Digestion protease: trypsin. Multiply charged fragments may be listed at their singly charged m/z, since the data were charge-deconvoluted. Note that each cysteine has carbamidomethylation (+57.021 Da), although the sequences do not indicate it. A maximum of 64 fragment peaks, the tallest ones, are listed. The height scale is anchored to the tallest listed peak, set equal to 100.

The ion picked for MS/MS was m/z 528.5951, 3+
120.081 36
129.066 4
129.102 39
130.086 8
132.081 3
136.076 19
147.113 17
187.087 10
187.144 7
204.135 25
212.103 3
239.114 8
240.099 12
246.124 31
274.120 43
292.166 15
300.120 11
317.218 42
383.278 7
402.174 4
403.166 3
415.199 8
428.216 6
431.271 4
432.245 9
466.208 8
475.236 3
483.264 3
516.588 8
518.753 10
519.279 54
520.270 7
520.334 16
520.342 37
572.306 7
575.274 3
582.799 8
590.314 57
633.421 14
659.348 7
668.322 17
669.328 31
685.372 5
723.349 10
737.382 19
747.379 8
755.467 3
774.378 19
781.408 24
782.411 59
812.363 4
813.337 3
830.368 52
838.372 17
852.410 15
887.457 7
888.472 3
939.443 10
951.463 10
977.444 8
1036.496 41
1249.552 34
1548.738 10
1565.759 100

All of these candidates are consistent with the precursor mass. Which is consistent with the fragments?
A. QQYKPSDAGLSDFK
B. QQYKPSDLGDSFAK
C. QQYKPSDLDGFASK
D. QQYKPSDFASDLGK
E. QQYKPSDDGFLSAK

D = QQYKPSDFASDLGK.

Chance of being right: 99%
Matched peaks:
y1: 147.113
y2: 204.135
y3: 317.218
y4: 432.245
y5: 519.279
y6: 590.314
y7: 737.382
y8: 852.410
y9: 939.443
y10: 1036.496
y10++: 518.753
y11++: 582.799
y1-H2O: 129.102
y1-NH3: 130.086
y6-H2O: 572.306
b2-H2O: 239.114
b2-NH3: 240.099
b3-H2O: 402.174
b3-NH3: 403.166
b7-NH3: 830.368
b7-H2O++: 415.199
b8-NH3: 977.444
b11-H2O: 1249.552
internal YK: 292.166
internal PSD: 300.120
internal KPSD: 428.216
F immonium: 120.081
Y immonium: 136.076